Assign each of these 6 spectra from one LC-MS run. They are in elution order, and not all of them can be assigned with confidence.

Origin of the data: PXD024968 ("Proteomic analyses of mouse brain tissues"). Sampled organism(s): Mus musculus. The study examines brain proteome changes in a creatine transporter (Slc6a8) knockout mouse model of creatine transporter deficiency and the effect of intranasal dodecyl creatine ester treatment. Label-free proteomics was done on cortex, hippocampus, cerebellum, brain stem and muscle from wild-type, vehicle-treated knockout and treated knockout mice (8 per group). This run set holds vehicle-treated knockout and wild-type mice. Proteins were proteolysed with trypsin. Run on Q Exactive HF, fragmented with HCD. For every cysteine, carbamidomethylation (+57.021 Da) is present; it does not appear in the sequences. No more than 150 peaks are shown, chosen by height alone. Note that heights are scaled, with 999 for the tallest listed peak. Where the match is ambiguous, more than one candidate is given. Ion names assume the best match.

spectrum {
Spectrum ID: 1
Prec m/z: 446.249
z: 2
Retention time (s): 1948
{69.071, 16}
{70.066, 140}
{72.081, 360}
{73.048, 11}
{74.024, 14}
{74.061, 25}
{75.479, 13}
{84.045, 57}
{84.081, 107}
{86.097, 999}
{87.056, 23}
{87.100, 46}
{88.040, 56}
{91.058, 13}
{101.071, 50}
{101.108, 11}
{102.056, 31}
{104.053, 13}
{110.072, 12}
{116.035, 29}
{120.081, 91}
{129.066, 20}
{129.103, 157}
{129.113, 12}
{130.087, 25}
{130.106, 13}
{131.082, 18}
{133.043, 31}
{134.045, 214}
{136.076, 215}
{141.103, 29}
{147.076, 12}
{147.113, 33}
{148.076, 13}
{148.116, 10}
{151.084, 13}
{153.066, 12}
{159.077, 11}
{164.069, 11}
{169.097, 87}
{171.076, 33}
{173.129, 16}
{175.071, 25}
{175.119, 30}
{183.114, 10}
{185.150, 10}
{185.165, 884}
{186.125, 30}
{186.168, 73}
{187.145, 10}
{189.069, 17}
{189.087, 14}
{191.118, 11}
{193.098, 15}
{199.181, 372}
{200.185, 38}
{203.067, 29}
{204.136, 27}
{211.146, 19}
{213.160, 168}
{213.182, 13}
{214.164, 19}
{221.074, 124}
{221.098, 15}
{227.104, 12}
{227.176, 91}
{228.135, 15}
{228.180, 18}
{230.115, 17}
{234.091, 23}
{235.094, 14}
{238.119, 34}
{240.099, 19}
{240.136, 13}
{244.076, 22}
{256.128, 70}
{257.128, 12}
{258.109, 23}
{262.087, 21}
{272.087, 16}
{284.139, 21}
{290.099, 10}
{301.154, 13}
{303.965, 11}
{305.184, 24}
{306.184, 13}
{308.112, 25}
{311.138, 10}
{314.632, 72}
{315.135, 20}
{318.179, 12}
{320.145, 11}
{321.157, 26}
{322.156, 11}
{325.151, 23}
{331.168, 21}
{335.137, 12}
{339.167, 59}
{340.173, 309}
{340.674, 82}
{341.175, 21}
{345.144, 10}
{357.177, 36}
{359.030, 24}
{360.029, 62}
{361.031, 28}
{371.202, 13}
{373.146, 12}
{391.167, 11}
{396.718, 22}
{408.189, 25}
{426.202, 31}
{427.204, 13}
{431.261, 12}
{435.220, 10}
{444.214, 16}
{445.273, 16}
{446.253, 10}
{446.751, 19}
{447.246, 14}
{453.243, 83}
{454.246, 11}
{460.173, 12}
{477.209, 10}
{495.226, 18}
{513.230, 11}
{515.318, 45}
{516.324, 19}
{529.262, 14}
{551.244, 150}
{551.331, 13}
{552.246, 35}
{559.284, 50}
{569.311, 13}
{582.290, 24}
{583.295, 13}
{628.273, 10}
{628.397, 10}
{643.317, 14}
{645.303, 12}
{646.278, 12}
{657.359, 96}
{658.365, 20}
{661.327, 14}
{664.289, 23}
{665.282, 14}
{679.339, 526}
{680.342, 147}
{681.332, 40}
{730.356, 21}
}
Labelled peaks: imm P (70.066) | imm V (72.081) | imm K-NH3 (84.081) | imm L/I (86.097) | imm N (87.056) | imm L/I isotope (87.100) | imm K (101.108) | y(1)-H2O (129.103) | y(1)-NH3 (130.087) | y(1)-H2O isotope (130.106) | y(1) (147.113) | y(1) isotope (148.116) | a(2) (185.165) | y(2)-H2O (186.125) | a(2) isotope (186.168) | y(2) (204.136) | internal IP (211.146) | b(2) (213.160) | b(2) isotope (214.164) | internal LN (228.135) | y(3)-NH3 (301.154) | y(3) (318.179) | y(6)-H2O(2+) (331.168) | y(6)(2+) (340.173) | y(6)(2+) isotope (340.674) | y(6)(2+) 2nd isotope (341.175) | y(7)(2+) (396.718) | y(4) (431.261) | precursor(2+) (446.253) | y(5) (582.290) | y(5) isotope (583.295) | y(6)-H2O (661.327) | y(6) (679.339) | y(6) isotope (680.342)
ID: VIPELNGK + a sodium ion in place of a proton (+21.982 Da) (site open)
Confidence in the match: highly likely

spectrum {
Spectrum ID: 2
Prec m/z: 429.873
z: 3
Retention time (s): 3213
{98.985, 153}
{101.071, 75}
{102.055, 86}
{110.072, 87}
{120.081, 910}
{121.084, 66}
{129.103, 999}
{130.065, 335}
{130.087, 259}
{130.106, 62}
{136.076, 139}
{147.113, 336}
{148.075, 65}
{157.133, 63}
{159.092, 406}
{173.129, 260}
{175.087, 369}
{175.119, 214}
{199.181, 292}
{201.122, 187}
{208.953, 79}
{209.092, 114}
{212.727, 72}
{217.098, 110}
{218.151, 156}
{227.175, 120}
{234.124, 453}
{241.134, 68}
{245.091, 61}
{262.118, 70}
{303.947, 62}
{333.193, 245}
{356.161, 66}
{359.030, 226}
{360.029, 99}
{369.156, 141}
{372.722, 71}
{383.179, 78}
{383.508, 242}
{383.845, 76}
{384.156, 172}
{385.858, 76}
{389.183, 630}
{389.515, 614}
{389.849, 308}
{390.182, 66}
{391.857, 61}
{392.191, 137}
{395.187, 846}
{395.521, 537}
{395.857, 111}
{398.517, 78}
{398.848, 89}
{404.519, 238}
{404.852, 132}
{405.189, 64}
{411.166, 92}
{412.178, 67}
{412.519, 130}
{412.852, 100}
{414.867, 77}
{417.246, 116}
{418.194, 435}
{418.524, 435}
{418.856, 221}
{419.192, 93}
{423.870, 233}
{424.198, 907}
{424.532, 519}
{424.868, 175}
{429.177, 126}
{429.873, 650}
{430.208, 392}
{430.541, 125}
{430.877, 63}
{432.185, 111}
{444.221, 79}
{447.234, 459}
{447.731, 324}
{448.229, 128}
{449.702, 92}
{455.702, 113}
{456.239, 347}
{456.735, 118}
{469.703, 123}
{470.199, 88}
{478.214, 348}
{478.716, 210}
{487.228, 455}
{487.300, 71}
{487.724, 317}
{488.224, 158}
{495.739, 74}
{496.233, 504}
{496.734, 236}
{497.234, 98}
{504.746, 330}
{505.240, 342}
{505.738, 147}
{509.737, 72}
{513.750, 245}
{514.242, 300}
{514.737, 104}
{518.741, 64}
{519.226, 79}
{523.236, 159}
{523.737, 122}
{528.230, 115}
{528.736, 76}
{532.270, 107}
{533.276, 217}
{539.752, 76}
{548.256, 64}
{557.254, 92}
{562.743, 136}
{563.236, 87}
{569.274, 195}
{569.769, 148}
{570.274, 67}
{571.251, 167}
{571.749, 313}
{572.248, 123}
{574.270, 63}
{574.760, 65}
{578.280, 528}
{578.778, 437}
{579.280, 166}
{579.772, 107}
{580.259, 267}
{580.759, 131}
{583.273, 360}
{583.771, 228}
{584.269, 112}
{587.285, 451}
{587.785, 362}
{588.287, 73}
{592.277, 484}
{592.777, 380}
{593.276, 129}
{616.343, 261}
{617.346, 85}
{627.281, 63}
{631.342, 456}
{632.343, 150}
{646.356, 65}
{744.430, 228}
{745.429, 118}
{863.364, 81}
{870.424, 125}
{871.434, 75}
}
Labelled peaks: none
ID: no confident match

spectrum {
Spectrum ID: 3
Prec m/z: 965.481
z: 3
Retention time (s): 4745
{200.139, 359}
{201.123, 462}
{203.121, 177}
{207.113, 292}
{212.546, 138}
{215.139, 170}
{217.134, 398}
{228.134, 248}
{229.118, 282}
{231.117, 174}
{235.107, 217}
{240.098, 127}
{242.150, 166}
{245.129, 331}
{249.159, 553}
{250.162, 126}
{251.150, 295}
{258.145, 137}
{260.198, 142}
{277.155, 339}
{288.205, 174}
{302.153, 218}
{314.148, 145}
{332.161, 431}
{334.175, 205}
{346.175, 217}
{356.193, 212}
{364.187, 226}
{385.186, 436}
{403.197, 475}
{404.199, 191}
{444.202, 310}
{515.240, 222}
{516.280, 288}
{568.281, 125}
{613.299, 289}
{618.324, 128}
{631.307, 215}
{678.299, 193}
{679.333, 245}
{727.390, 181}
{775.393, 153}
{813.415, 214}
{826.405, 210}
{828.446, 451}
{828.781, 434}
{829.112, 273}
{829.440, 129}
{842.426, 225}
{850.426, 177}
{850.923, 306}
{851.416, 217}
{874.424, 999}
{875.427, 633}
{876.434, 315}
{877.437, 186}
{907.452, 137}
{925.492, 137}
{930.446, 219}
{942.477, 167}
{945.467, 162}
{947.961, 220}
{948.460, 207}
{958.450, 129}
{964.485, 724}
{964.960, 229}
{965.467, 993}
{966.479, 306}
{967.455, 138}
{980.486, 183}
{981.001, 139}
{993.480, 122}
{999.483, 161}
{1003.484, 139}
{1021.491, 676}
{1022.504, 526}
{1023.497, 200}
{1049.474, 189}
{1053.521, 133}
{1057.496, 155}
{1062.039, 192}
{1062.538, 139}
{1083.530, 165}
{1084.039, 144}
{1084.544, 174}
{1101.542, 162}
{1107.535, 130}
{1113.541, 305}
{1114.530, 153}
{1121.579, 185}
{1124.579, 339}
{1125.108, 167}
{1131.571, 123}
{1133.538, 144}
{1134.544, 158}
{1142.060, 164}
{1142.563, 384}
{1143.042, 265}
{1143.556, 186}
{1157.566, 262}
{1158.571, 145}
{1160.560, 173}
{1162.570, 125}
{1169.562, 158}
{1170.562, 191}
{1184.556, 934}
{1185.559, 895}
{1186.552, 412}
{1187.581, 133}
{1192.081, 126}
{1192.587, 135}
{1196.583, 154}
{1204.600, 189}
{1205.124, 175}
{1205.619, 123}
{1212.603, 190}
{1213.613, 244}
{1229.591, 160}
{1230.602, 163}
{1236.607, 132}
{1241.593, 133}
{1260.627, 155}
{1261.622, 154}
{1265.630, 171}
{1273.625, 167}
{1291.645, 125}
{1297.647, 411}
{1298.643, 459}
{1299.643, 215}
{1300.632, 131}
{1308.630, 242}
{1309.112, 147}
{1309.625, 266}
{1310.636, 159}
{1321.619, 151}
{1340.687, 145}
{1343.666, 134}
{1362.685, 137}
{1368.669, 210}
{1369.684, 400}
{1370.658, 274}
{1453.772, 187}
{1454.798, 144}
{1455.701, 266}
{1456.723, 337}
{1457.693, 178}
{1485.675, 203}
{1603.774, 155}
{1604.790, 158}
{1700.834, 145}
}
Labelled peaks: y(4)-NH3(2+) (201.123) | a(2) (249.159) | a(2) isotope (250.162) | y(2) (260.198) | b(2) (277.155) | b(3)-H2O (346.175) | b(3) (364.187) | y(13)(2+) (727.390) | y(8) (813.415) | y(15)(2+) (842.426) | y(17)(2+) (980.486) | y(9) (999.483) | y(18)-NH3(2+) (1053.521) | y(18)(2+) (1062.039) | y(18)(2+) isotope (1062.538) | y(10) (1113.541) | y(19)-NH3(2+) (1133.538) | y(19)(2+) (1142.060) | y(19)(2+) isotope (1142.563) | y(11) (1212.603) | y(11) isotope (1213.613) | y(22)(2+) (1308.630) | y(12) (1340.687) | y(13) (1453.772)
ID: LYSFVCYYLDDLKVNWSHNGTGIK via the M+2 peak
Confidence in the match: almost certain
Mods: only the fixed ones | Formula: C134H194N32O38S | Share of listed intensity explained: 15%

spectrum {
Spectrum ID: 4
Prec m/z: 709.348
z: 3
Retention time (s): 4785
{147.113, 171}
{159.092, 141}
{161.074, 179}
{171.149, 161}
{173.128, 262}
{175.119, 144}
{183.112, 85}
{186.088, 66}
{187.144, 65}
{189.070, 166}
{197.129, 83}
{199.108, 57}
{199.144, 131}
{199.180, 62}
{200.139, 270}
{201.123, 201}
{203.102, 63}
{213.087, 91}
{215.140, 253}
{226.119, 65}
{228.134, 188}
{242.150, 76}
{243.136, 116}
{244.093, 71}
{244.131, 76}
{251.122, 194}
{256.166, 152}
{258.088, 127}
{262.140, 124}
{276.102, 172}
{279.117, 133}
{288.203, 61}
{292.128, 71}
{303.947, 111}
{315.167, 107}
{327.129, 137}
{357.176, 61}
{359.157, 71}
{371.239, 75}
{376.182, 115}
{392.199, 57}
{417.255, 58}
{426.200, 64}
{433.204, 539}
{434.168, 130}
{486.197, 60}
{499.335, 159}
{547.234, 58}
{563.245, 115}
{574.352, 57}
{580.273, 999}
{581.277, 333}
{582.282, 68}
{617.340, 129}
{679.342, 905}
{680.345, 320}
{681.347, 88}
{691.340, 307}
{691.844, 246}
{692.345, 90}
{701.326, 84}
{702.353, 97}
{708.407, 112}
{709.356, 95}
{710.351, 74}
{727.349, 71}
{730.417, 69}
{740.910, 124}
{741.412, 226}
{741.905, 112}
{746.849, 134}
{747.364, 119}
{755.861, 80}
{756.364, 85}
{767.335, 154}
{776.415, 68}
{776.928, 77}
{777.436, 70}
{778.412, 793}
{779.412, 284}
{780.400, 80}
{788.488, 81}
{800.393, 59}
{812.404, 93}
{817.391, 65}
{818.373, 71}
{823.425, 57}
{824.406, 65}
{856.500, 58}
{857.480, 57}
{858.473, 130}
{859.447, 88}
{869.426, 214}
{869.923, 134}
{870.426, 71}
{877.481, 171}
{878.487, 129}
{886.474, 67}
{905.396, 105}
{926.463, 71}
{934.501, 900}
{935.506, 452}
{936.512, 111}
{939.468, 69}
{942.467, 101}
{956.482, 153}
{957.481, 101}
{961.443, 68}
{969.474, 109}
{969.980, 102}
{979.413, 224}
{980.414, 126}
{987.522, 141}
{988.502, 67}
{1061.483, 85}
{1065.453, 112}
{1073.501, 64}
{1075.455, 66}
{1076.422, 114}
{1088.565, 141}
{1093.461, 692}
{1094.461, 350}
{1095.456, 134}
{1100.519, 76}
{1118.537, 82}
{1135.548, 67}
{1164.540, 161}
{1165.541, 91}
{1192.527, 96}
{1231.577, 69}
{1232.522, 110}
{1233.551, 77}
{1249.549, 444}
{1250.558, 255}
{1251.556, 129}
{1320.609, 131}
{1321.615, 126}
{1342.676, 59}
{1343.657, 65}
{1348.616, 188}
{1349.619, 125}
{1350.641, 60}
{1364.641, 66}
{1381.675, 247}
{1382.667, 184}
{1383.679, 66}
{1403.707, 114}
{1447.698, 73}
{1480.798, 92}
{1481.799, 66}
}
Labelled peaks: y(1) (147.113) | a(2) (161.074) | internal VV-CO (171.149) | internal SL-CO (173.128) | internal SL-H2O (183.112) | b(2) (189.070) | internal VV (199.144) | internal LN-CO (200.139) | internal SL (201.123) | internal LE-CO (215.140) | internal LN (228.134) | internal LE (243.136) | y(2)-H2O (244.131) | internal VGV (256.166) | b(3)-H2O (258.088) | y(2) (262.140) | b(3) (276.102) | internal SLN (315.167) | internal NLE (357.176) | y(3)-NH3 (359.157) | y(3) (376.182) | y(4) (433.204) | internal FGND (434.168) | b(5)-NH3 (486.197) | y(5)-NH3 (563.245) | y(5) (580.273) | y(5) isotope (581.277) | y(5) 2nd isotope (582.282) | y(6) (679.342) | y(6) isotope (680.345) | y(6) 2nd isotope (681.347) | y(13)(2+) (691.340) | y(13)(2+) isotope (691.844) | y(13)(2+) 2nd isotope (692.345) | b(7)-H2O (727.349) | y(14)-H2O(2+) (746.849) | y(14)(2+) (755.861) | y(14)(2+) isotope (756.364) | y(7) (778.412) | y(7) isotope (779.412) | y(15)(2+) (812.404) | y(16)(2+) (869.426) | y(16)(2+) isotope (869.923) | y(16)(2+) 2nd isotope (870.426) | y(8) (877.481) | y(8) isotope (878.487) | y(9) (934.501) | y(9) isotope (935.506) | y(9) 2nd isotope (936.512) | b(9) (979.413) | b(9) isotope (980.414) | b(10)-H2O (1075.455) | b(10) (1093.461) | b(10) isotope (1094.461) | b(10) 2nd isotope (1095.456) | a(11) (1164.540) | a(11) isotope (1165.541) | b(11) (1192.527) | b(12)-NH3 (1232.522) | b(12) (1249.549) | b(12) isotope (1250.558) | b(12) 2nd isotope (1251.556) | b(13) (1348.616) | b(13) isotope (1349.619) | y(13)-NH3 (1364.641) | y(13) (1381.675) | y(13) isotope (1382.667) | y(13) 2nd isotope (1383.679) | b(14) (1447.698)
ID: GMSLNLEPDNVGVVVFGNDK plus a sodium ion in place of a proton (+21.982 Da), site not determined
Confidence in the match: highly likely

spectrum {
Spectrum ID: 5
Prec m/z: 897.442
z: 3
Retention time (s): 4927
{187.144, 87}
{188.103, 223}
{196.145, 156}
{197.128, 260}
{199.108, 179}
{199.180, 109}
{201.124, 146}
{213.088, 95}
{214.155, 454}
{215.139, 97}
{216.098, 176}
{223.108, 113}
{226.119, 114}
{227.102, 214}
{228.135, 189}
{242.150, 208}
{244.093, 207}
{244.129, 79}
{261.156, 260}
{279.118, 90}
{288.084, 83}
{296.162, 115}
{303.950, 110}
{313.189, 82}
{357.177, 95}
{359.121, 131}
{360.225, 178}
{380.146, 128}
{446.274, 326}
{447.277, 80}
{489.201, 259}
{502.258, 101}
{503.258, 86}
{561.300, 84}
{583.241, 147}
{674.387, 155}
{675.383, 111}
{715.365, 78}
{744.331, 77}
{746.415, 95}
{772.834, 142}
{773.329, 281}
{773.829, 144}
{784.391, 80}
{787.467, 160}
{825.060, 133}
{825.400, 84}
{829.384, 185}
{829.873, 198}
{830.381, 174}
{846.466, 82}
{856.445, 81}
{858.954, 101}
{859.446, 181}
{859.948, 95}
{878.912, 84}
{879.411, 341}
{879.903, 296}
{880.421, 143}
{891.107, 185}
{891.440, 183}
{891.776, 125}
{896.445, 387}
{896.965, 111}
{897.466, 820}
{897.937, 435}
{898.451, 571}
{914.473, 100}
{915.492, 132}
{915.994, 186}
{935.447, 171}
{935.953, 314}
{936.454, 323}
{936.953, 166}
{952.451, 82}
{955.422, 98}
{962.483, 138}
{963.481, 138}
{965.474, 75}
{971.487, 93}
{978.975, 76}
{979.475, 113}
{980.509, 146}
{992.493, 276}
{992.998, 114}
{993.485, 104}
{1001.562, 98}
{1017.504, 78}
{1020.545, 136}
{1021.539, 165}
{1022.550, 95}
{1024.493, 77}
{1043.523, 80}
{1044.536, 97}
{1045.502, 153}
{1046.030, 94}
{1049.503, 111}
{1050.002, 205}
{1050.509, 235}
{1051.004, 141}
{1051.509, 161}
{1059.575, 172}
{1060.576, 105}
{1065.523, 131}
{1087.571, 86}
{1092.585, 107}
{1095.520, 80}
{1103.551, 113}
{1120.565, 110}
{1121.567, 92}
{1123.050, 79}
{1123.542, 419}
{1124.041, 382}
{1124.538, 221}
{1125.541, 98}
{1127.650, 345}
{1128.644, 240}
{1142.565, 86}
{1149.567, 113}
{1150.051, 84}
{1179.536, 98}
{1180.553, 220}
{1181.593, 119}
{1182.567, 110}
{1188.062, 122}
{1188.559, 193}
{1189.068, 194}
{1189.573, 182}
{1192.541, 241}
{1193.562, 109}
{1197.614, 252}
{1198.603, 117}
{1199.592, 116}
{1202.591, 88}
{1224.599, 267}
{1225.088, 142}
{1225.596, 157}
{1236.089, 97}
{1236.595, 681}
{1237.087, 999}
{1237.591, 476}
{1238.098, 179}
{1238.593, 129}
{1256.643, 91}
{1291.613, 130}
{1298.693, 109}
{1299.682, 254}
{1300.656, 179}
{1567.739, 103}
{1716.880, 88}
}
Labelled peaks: a(2) (214.155) | b(2) (242.150) | y(2)-NH3 (244.129) | y(2) (261.156) | b(3)-NH3 (296.162) | b(3) (313.189) | y(3) (360.225) | b(6)-NH3 (583.241) | y(6) (674.387) | y(7) (787.467) | y(15)(2+) (859.446) | y(15)(2+) isotope (859.948) | y(16)(2+) (915.994) | b(9)-H2O (955.422) | y(17)(2+) (980.509) | y(9) (1001.562) | y(18)(2+) (1046.030) | y(19)(2+) (1103.551) | y(21)-H2O(2+) (1180.553)
ID: QIAGDDMEICADELKN(+0.98)VLNTVVNK
Confidence in the match: highly likely
Mods: deamidation on N16 | Formula: C112H188N30O42S2 | Share of listed intensity explained: 12%

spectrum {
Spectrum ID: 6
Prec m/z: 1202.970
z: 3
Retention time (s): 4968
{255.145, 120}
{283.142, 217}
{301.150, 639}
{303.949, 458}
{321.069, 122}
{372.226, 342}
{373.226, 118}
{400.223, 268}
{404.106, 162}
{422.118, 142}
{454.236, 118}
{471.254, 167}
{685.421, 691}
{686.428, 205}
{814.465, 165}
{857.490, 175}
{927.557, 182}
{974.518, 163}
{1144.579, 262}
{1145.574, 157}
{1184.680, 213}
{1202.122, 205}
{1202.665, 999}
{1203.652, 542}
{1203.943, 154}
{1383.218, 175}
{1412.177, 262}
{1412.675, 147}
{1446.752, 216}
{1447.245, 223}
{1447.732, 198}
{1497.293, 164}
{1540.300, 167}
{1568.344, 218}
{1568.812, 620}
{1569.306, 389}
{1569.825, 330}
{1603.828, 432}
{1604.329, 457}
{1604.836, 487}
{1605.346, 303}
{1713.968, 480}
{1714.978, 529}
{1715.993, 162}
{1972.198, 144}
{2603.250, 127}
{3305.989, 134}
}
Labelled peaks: b(3)-H2O (283.142) | b(3) (301.150) | b(4) (400.223) | b(5) (471.254) | y(6) (685.421) | y(6) isotope (686.428) | y(7) (814.465) | y(15)(2+) (857.490) | y(8) (927.557) | y(10) (1184.680) | y(25)(2+) (1446.752) | y(25)(2+) isotope (1447.245) | y(29)(2+) (1603.828) | y(29)(2+) isotope (1604.329) | y(29)(2+) 2nd isotope (1604.836) | y(29)(2+) 3rd isotope (1605.346) | y(15) (1713.968) | y(15) isotope (1714.978) | y(15) 2nd isotope (1715.993)
ID: VSNVAGSVECSADLFVKEPATFIEKLEPSQLLK via the M+1 peak
Confidence in the match: highly likely
Mods: only the fixed ones | Formula: C161H261N39O52S | Share of listed intensity explained: 47%